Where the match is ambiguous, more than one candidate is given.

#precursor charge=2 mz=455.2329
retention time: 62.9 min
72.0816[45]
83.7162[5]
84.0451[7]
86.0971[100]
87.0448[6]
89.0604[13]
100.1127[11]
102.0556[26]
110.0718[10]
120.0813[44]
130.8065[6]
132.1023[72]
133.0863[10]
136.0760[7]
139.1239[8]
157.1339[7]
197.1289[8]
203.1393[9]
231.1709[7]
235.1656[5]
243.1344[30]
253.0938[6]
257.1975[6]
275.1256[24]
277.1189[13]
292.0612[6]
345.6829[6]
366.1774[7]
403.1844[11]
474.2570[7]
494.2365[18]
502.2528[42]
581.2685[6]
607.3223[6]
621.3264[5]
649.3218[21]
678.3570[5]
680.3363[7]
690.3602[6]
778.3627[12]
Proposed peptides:
  HHGAVFEL, probability 99%
Theoretical neutral mass: 908.4505 Da | Explained intensity: 72% | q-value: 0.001 | Observed mass: 908.451 Da | Residues whose order the peaks leave open: G3-A4
Fragment assignments: 72.0816: V immonium | 84.0451: E-H2O immonium | 86.0971: L/I immonium | 102.0556: E immonium | 110.0718: H immonium | 120.0813: F immonium | 132.1023: y1 | 243.1344: y2-H2O | 275.1256: b2 | 277.1189: int FE | 403.1844: b4 | 474.2570: a5 | 502.2528: b5 | 621.3264: a6 | 649.3218: b6 | 778.3627: b7

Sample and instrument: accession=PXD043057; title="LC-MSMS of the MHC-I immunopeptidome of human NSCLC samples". The sample derives from Homo sapiens. Sample details: material: lung tumor tissue; clinical group: non-small cell lung carcinoma; extract: MHC class I immunoprecipitation (W6/32), eluted peptides. The samples were not digested with a protease. What were the spectra measured on? orbitrap.